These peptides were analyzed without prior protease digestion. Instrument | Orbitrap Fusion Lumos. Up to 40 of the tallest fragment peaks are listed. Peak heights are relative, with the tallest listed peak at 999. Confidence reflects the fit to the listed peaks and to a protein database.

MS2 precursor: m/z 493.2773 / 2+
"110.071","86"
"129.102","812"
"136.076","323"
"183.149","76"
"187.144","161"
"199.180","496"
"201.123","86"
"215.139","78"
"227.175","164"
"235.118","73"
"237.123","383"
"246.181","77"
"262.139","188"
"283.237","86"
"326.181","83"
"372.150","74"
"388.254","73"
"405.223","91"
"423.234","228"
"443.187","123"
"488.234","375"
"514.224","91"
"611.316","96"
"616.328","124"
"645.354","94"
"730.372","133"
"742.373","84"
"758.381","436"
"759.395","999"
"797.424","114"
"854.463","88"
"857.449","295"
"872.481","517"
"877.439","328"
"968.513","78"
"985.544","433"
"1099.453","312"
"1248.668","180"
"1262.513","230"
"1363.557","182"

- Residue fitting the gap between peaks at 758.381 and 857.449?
  The distance between the peaks is 99.068, which fits the residue mass of valine (V), 99.068.

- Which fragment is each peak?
  110.071 = Imm-H, 326.181 = y_3, 405.223 = y_4-H2O, 423.234 = y_4, 611.316 = y_6, 758.381 = y_7, 797.424 = b_7, 857.449 = y_8, 985.544 = p

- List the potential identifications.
  KVFSTPHGL
Estimated confidence: 0.99

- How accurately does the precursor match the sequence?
  Since the calculated m/z is 493.2769, the error works out to +0.8 ppm.

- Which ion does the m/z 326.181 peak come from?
  Ion: y_3. m/z: 326.181. Corresponds to the last 3 residues (HGL), charge 1+.

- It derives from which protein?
  Zinc finger protein Gfi-1b (GFI1B, Q5VTD9, Homo sapiens), residues 170 to 178; number of other genes with the same peptide: 1.

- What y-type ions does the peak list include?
  y3, y4, y6, y7 and y8.